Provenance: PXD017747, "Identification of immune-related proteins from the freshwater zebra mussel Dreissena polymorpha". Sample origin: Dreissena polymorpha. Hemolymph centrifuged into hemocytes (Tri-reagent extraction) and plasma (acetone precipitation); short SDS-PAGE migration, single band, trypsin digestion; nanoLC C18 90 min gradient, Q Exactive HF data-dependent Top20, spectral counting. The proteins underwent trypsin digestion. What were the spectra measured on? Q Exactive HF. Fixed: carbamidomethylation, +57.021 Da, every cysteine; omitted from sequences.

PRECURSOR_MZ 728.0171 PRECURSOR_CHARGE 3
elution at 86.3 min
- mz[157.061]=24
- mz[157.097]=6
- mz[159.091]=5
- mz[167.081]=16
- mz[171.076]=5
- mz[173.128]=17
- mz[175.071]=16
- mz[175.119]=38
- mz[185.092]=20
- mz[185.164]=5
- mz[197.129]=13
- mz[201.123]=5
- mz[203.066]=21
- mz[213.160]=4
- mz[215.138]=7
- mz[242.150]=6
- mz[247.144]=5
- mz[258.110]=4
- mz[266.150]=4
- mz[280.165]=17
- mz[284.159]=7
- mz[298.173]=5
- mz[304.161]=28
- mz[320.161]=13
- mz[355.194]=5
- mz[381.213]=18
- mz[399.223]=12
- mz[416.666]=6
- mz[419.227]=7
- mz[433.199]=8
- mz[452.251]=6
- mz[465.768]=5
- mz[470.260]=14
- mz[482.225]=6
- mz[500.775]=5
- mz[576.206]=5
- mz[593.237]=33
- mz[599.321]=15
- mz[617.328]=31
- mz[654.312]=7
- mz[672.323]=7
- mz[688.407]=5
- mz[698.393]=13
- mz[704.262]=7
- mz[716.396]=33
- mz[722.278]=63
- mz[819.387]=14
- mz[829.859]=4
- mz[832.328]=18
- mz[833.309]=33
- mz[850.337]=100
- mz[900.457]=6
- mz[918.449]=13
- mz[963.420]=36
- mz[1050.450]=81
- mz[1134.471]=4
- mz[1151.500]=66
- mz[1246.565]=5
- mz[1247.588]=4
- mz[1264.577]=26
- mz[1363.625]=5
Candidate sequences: {"SDPSLTAFVLTSLQECEER": 0.99}
PTMs: only the fixed ones
Monoisotopic mass: 2181.0260 Da
Intensity explained: 81%
Backbone bonds with an ion: 13 of 18
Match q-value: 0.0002
Protein match: NTR domain-containing protein (DPMN_128611, A0A9D4JWL6)
Protein's organism: Dreissena polymorpha
Order not fixed by the main ion series: S1-D2, P3-A7
Annotation: y6 = 850.337; y8 = 1050.450; y9 = 1151.500; y5 = 722.278; y1 = 175.119; y7 = 963.420; y4 = 593.237; y6-NH3 = 833.309; PSLTAF internal = 617.328; y2 = 304.161; y10 = 1264.577; b2 = 203.066; PS internal = 185.092; y6-H2O = 832.328; SL-CO internal = 173.128; PS-H2O internal = 167.081; a2 = 175.071; PSLTA internal = 470.260; b8 = 819.387; b9 = 918.449; TAF internal = 320.161; LT-H2O internal = 197.129; PSLT internal = 399.223; y3 = 433.199; b7 = 672.323; TAFV internal = 419.227; b7-H2O = 654.312; y5-H2O = 704.262; LT internal = 215.138; LQ internal = 242.150; y6-H2O++ = 416.666; b5-H2O = 482.225; PS-CO internal = 157.097; y10-H2O = 1246.565; VL-CO internal = 185.164; SL internal = 201.123; y4-NH3 = 576.206; FV internal = 247.144; y9-NH3 = 1134.471; VL internal = 213.160; QE internal = 258.110